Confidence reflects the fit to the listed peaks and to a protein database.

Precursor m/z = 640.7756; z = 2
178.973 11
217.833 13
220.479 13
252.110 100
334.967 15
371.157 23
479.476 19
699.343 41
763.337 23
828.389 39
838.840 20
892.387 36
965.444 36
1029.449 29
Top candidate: NHHEGPDATM(ox)R, 0.90
Modified residues: oxidation on M10
Explained intensity: 78%
Bond coverage: 3 of 10
Order not shown by the fragments: N1-H2, G5-R11
Matched peaks: b2+ 252.110, b3-H2O+ 371.157, y7-CH4SO+ 699.343, y7+ 763.337, y8-CH4SO+ 828.389, y8+ 892.387, y9-CH4SO+ 965.444, y9+ 1029.449

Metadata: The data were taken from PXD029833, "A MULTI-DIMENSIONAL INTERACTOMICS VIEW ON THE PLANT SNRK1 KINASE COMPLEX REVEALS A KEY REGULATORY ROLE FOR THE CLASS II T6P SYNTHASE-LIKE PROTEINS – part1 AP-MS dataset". The sample is from Arabidopsis thaliana. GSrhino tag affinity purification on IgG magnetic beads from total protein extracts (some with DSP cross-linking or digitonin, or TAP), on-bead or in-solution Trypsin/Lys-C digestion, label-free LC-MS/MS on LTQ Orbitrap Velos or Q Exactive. Proteolysis: trypsin.